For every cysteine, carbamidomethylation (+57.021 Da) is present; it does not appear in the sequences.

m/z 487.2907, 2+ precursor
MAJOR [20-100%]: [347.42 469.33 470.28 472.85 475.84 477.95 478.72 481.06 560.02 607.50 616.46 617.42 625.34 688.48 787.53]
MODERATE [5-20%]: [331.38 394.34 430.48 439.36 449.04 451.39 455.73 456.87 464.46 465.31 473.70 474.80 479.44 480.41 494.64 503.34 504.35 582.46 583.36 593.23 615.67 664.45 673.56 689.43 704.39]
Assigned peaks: 504.35 y4, 617.42 y5, 688.48 y6, 787.53 y7, 394.34 y7^2, 689.43 y6 isotope
Candidates:
* ADVALLIMK	99%
Source protein: NAD(P)-binding domain-containing protein (KP509_10G087800, A0A8T2U710)
Protein positions: 262-270
Species: Ceratopteris richardii
Measured neutral mass: 972.567 Da

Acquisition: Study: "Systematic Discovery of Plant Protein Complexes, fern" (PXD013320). In terms of species, the sample is from Ceratopteris richardii. Conditions of this sample: run type: fraction series; material: frond extract; extract: native extract, size exclusion chromatography. Protease used: trypsin. Data acquired on Orbitrap Fusion. The fragment scans are low resolution (about ±0.5 m/z).